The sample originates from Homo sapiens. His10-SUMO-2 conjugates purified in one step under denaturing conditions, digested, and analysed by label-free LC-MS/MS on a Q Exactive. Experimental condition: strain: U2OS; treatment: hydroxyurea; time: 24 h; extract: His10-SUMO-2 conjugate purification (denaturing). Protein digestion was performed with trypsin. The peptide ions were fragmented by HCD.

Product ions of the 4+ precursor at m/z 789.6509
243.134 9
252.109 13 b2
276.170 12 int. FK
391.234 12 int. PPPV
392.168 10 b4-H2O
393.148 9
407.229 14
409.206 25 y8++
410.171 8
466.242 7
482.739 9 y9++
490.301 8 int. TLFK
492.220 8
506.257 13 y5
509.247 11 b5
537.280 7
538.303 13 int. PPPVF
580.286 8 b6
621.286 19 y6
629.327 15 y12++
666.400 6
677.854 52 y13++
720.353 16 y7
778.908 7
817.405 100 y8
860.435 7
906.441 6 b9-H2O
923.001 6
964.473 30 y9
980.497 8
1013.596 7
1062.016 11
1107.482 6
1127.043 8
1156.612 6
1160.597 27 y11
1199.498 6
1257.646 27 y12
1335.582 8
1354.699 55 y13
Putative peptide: [Carbamyl]-HASAVASKEDSWTLFKPPPVFPVDNSSAK
How sure: strong, 90%
Mods: carbamylation on the N-terminus; Formula: C143H215N37O44; Backbone bonds with an ion: 11 of 28; Protein's organism: Homo sapiens; Neutral mass: 3154.574 Da; Residues the ladder does not order: H1-A2, S3-V5, S7-K16, P19-V20, N25-K29